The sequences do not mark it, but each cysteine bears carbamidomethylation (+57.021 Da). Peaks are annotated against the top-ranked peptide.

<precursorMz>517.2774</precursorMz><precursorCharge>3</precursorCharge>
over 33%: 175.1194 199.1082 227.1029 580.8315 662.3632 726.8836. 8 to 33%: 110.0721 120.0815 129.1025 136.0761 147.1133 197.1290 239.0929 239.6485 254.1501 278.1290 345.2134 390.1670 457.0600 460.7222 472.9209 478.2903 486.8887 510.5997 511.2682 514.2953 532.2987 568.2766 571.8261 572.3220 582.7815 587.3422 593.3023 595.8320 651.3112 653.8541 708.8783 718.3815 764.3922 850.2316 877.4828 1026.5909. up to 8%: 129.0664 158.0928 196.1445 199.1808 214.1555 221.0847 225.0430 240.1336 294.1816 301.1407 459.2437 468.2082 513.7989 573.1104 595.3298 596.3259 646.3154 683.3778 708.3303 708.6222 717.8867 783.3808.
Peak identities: {"y1 +R": 175.1194, "y3 +FR": 478.2903, "y3(2+)": 239.6485, "y9(2+)": 580.8315, "y10(2+) +Y": 662.3632, "y11(2+) +E": 726.8836, "b2 +PE": 227.1029, "b3 +Y": 390.1670, "y1-NH3": 158.0928, "y9-H2O(2+)": 571.8261, "y9-NH3(2+)": 572.3220, "y10-NH3(2+)": 653.8541, "a2": 199.1082, "precursor-H2O(3+)": 511.2682, "internal-PTLQKD": 683.3778, "Imm-F": 120.0815, "Imm-Y": 136.0761}
Peptide call: PEYPTLQKDFRR - 99%
Mods: none
Molecular formula: C70H108N20O20
Calculated monoisotopic mass: 1548.8049 Da
Precursor mass error: +3.5 ppm
Protein's organism: Homo sapiens
Observed mass: 1548.810 Da

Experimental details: The origin of the sample is Homo sapiens. Ions fragmented via HCD.